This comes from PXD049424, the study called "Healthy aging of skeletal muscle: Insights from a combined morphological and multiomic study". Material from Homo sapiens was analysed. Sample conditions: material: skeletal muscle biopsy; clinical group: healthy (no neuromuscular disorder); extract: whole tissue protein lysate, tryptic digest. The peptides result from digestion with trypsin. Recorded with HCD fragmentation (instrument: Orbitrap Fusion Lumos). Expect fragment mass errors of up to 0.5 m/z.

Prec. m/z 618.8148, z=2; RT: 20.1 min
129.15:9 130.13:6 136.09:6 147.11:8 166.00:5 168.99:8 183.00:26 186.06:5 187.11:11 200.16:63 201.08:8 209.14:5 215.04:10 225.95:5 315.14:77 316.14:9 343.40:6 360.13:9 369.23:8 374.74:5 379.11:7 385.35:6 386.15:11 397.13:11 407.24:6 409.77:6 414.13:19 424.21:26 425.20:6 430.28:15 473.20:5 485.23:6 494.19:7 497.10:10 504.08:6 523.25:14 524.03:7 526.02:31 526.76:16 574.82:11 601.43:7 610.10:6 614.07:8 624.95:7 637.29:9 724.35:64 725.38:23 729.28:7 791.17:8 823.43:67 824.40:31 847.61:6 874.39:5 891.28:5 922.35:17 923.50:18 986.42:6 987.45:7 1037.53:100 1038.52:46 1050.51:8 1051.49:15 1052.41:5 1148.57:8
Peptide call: AQDVVSNVNYK (0.99)
Modifications: none; Formula: C53H85N15O19; Theoretical neutral mass: 1235.6146 Da; Intensity explained: 65%; Bond coverage: 8 of 10; Protein: Nebulin (NEB, P20929); Residues: 1152-1162; Protein's organism: Homo sapiens; Measured neutral mass: 1235.615 Da
Ion assignments:
y9: 1037.53
b3: 315.14
y7: 823.43
y6: 724.35
b2: 200.16
y9 13C: 1038.52
y7 13C: 824.40
b2-17: 183.00
y3: 424.21
y6 13C: 725.38
b4: 414.13
y8: 922.35
y4: 523.25
a4: 386.15
b4-17: 397.13
y1-18: 129.15
y5: 637.29
y10-17: 1148.57
y1: 147.11
a5: 485.23
y3 13C: 425.20
y3-17: 407.24
imm Y: 136.09